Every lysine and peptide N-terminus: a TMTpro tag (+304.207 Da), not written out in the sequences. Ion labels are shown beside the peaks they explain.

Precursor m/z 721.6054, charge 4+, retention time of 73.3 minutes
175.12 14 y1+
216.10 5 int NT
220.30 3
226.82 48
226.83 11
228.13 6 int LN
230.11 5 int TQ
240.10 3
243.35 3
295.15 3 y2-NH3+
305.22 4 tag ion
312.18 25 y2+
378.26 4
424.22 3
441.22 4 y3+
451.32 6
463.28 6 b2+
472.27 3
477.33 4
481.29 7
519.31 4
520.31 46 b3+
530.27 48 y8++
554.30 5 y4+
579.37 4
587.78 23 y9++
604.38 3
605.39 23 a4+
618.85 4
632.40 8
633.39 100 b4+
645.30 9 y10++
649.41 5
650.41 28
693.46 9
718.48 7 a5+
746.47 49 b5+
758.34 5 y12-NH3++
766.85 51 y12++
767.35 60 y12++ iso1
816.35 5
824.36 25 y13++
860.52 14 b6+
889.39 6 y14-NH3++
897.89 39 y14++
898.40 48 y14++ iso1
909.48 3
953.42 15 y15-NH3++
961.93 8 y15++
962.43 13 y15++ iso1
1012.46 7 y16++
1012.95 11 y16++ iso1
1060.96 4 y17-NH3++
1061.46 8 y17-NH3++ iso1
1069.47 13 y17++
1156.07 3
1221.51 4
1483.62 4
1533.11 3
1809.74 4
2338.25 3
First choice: GTGLLNTQFDGWDDYRGEIEHR
ID confidence: confident
Modified residues: only the fixed ones
Precursor mass error: +0.6 ppm
Bond coverage: 16 of 21
Source protein: Large ribosomal subunit assembly factor BipA (typA, Q6MRF0)
Position in protein: 463-484
Neutral mass: 2882.392 Da

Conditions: Taxon: Bdellovibrio bacteriovorus HD100. Recorded for this sample: strain: HD100 and K-12 MG1655; material: cell pellet; genotype: wild type; medium: Ca/HEPES buffer. Protease for the digest: trypsin. Instrument of acquisition: Orbitrap Fusion Lumos.